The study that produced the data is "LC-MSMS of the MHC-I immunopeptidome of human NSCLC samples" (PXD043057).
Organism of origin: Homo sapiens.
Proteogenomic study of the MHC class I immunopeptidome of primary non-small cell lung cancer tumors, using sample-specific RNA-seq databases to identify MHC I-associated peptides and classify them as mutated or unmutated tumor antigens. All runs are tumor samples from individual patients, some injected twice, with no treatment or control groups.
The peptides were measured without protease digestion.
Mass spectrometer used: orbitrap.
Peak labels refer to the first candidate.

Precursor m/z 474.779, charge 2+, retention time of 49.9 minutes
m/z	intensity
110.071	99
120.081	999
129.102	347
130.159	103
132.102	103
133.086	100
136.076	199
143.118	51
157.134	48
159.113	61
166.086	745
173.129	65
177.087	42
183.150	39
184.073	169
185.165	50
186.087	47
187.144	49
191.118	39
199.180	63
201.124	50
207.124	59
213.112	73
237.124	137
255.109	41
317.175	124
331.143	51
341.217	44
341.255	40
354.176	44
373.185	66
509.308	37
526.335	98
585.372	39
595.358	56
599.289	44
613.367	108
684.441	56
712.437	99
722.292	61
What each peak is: 120.08 is imm F, 166.09 is y1, 186.09 is internal NA, 237.12 is y2, 341.26 is b3, 509.31 is b5-NH3, 526.34 is b5, 585.37 is a6, 595.36 is b6-H2O, 613.37 is b6, 684.44 is a7, 712.44 is b7
Proposed peptides:
- KLVNASVAF (confidence 0.99)
Modifications: none | Share of listed intensity explained: 52% | Bond coverage: 5 of 8 | Observed mass: 947.543 Da